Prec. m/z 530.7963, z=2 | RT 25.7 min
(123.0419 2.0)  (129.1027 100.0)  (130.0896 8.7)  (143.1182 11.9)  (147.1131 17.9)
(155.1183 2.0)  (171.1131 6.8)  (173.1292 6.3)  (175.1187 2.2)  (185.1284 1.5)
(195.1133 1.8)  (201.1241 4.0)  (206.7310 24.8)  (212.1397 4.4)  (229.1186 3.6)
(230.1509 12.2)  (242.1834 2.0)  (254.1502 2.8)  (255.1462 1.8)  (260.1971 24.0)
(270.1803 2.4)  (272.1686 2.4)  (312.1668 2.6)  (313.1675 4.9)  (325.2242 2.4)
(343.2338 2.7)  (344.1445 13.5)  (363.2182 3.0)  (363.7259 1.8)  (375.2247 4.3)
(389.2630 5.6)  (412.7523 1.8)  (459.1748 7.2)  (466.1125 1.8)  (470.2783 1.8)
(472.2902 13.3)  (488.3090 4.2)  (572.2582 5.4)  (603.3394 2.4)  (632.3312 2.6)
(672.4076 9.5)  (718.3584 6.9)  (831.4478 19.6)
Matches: {"TKLDDLDLK": 0.99}
Modified residues: none | Molecular formula: C46H81N11O17 | Precursor error: -3.0 ppm | Explained intensity: 61% | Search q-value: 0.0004 | Observed mass: 1059.578 Da | Order not fixed by the main ion series: T1-K2
Annotation:
y1-H2O	129.10
y2	260.20
y7	831.45
y1	147.11
internal-LDD	344.14
b2	230.15
internal-DDLD	459.17
y6	718.36
b2-H2O	212.14
y3	375.22
y4	488.31
b3	343.23
b3-H2O	325.22
y5	603.34

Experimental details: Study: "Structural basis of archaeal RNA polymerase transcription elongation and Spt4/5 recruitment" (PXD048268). Source organism: Pyrococcus furiosus. Sample details: strain: HisOnly; material: His-tag affinity eluate from cell lysate; genotype: plasmid expressing 6xHis-tag only; treatment: pulldown bait: His-tag only (control); time: 12 hours growth; medium: half-strength SME with yeast extract, peptone, pyruvate; setting: 95 °C, anaerobic. Cleaved with trypsin. MS/MS acquired on Q Exactive HF.